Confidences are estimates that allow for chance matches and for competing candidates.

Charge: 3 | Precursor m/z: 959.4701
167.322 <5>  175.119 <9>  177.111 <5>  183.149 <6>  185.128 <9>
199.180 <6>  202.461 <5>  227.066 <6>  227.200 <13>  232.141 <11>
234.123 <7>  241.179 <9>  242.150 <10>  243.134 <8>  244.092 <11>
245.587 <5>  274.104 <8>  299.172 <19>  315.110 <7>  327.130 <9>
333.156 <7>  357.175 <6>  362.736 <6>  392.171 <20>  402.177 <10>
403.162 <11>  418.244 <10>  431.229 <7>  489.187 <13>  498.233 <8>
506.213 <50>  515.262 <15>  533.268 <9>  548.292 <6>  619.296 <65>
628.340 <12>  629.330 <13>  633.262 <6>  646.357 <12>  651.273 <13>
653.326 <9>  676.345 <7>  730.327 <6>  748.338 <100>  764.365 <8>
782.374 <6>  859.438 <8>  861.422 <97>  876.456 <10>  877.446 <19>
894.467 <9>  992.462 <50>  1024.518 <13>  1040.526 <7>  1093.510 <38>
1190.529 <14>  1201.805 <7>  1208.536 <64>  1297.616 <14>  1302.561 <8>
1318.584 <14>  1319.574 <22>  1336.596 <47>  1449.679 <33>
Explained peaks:
y1 175.119
b2 185.128
y2 232.141
int. LQ 242.150
int. EL 243.134
int. QD 244.092
int. GSE 274.104
b3 299.172
int. ANF 333.156
int. LQD 357.175
y3 392.171
y4-17 489.187
y4 506.213
b5-18 515.262
b5 533.268
y5 619.296
b6-18 628.340
b6-17 629.330
b6 646.357
y6-18 730.327
y6 748.338
y7 861.422
b8-18 876.456
b8-17 877.446
b8 894.467
y8 992.462
b9-17 1024.518
y9 1093.510
y10-18 1190.529
y10 1208.536
b12-17 1297.616
y11-18 1318.584
y11-17 1319.574
y11 1336.596
y12 1449.679
Sequence: IANFSITFFGSELLQDTMLELNC(cam)GR
Reliability: firm
Modified residues: carbamidomethylation on C23 | Formula: C127H198N32O40S2 | Calculated mass: 2875.3885 Da | Matched intensity: 80% | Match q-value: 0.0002 | Observed mass: 2875.388 Da

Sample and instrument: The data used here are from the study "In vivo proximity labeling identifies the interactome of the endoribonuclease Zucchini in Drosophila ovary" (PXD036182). Sample source (organism): Drosophila melanogaster. Peptides were generated by digestion with trypsin. For these measurements the instrument was Orbitrap Eclipse and fragmentation was done by HCD.